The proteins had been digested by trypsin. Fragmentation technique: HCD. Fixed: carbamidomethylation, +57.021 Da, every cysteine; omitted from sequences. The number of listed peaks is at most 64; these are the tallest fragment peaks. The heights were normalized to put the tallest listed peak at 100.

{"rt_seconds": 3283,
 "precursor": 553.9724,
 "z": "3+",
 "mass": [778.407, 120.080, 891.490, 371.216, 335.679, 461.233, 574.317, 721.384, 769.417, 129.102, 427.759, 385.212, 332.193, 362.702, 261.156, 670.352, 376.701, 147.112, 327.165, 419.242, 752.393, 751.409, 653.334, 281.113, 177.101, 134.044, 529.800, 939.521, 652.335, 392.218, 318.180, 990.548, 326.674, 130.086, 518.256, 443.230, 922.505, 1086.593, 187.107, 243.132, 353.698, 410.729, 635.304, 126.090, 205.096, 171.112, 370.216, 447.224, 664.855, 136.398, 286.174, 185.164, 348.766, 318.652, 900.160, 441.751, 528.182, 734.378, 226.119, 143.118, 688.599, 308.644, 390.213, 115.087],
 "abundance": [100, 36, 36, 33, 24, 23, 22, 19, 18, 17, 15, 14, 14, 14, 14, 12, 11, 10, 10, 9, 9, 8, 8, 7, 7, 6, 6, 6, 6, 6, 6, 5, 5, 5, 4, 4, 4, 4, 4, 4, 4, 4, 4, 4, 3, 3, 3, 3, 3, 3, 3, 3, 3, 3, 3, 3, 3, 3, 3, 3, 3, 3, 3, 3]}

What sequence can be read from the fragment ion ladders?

The uncharged mass of the precursor at m/z 553.9724 (3+) is 1658.895 Da.

y ladder (C-terminus first), start = water + proton (19.018):
y1 147.112: +128.094 = K
y2 261.156: +114.044 = N
y3 332.193: +71.037 = A
y4 461.233: +129.040 = E
y5 574.317: +113.084 = L/I
y6 721.384: +147.067 = F
y7 778.407: +57.023 = G
y8 891.490: +113.083 = L/I
y9 990.548: +99.058 = V
Subtracting the last y ion from MH+: 669.35 = unidentified residues

Reading from the N-terminal end, the b series starts at a proton (1.007):
b(n) 171.112: +170.105 = maybe A + V, or G + L/I; order not shown
b(n) 670.352: +499.240 = unidentified residues
b(n) 769.417: +99.065 = V
b(n) 939.521: +170.104 = maybe A + V, or G + L/I; order not shown
b(n) 1086.593: +147.072 = F

These steps get as far as [gap 170.105][gap 499.240]VLGFLEANK, leaving the gaps open. Leu and Ile weigh the same, so both are written L.

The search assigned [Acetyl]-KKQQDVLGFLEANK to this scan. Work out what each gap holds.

Gap 170.105 -> [Acetyl]-K (170.106)
Gap 499.240 -> KQQD (499.239)
The whole peptide comes to 1658.899 Da, against 1658.895 measured.

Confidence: high
Fragment assignments:
y7 778.41
immonium F 120.08
y8 891.49
b5²⁺ 335.68
y4 461.23
y5 574.32
y6 721.38
b6 769.42
y1-H2O 129.10
b6²⁺ 385.21
y3 332.19
y2 261.16
b5 670.35
b6-NH3²⁺ 376.70
y1 147.11
b5-NH3²⁺ 327.17
b6-NH3 752.39
b6-H2O 751.41
internal GF-CO 177.10
b8 939.52
b5-H2O 652.34
internal LGF 318.18
y9 990.55
b5-H2O²⁺ 326.67
y1-NH3 130.09
b8-NH3 922.51
b9 1086.59
internal LE 243.13
internal GF 205.10
b1 171.11
internal GFLE 447.22
b11²⁺ 664.86
b7²⁺ 441.75
a1 143.12